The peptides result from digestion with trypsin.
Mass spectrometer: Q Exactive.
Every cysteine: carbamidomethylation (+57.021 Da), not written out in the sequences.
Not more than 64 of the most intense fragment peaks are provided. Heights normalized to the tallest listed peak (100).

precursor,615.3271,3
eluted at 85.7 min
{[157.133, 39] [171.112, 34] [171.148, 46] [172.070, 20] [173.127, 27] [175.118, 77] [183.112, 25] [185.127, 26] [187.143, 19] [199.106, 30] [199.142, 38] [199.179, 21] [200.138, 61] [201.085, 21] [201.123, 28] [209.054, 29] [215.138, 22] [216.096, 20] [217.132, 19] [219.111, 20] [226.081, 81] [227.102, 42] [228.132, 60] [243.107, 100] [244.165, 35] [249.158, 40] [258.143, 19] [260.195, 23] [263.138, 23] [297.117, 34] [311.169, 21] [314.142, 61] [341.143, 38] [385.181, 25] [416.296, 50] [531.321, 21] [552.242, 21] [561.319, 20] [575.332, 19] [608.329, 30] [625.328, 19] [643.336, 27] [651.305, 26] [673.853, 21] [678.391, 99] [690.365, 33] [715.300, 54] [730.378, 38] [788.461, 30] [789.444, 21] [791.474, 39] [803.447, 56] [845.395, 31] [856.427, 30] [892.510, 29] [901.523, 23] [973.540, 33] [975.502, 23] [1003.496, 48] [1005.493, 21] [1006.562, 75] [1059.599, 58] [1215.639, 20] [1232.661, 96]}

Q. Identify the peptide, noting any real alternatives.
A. {"NQAALNPENTIFDIKR": "99%"}

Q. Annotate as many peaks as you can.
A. y1 175.118, y3 416.296, y4 531.321, y5 678.391, y6 791.474, y8 1006.562, y10 1232.661, y11^2 673.853, b2 243.107, b3 314.142, b4 385.181, y3-NH3^2 200.138, y10-NH3 1215.639, b2-NH3 226.081, b3-NH3 297.117, internal-NPE 341.143